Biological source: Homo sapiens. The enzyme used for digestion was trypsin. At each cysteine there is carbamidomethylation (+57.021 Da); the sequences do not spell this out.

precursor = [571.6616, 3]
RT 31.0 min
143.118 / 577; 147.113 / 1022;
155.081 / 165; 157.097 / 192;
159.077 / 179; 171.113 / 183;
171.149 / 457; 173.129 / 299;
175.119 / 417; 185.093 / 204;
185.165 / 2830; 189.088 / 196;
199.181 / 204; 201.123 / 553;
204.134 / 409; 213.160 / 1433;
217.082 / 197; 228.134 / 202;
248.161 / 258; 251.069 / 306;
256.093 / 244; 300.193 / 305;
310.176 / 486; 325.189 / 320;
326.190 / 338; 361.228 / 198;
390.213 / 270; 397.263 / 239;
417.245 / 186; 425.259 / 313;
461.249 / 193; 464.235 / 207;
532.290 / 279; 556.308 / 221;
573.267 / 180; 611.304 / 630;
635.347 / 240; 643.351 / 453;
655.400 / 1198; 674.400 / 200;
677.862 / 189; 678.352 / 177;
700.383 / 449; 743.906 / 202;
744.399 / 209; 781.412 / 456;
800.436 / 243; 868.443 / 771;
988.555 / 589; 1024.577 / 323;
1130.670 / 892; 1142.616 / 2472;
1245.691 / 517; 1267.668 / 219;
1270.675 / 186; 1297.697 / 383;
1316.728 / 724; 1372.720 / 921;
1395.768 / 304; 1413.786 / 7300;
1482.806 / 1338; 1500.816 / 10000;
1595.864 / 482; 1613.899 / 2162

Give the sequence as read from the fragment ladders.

Charge 3+ and m/z 571.6616 put the neutral mass of the precursor at 1711.963 Da.

y ladder from the C-terminus, baseline water + proton = 19.018:
y1 147.113: +128.095 = K
y2 204.134: +57.021 = G
y3 390.213: +186.079 = W
y4 461.249: +71.036 = A
y5 532.290: +71.041 = A
y6 674.400: +142.110 = K(+14.02)
y 988.555: +314.155 = a gap that may be K + W, or Q + W (this step gives no order)
y 1130.670: +142.115 = K(+14.02)
y 1245.691: +115.021 = D
y 1316.728: +71.037 = A
y 1413.786: +97.058 = P
y 1500.816: +87.030 = S
y 1613.899: +113.083 = L/I
What is left from the last y ion to MH+: 99.07 = V

b ladder as read from the N-terminus, with a proton (1.007) as the base:
b2 213.160: +212.153 = a gap that may be L/I + V (this step gives no order)
b3 300.193: +87.033 = S

Partial sequence: VLSPADK[Methyl]<314.155>K[Methyl]AAWGK. Each L may be isoleucine.

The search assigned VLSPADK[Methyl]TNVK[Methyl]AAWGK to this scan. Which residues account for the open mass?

314.155 = TNV (calculated 314.159)
The whole peptide comes to 1711.962 Da, against 1711.963 measured.

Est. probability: 0.90
Annotated peaks: {"y1": 147.113, "y2": 204.134, "y3": 390.213, "y4": 461.249, "y5": 532.290, "y6": 674.400, "y9": 988.555, "y10": 1130.670, "y11": 1245.691, "y12": 1316.728, "y13": 1413.786, "y14": 1500.816, "y15": 1613.899, "b2": 213.160, "b3": 300.193, "y13-H2O": 1395.768, "y14-H2O": 1482.806, "a2": 185.165, "internal SP-CO": 157.097, "internal LS-CO": 173.129, "internal SP": 185.093, "internal LS": 201.123}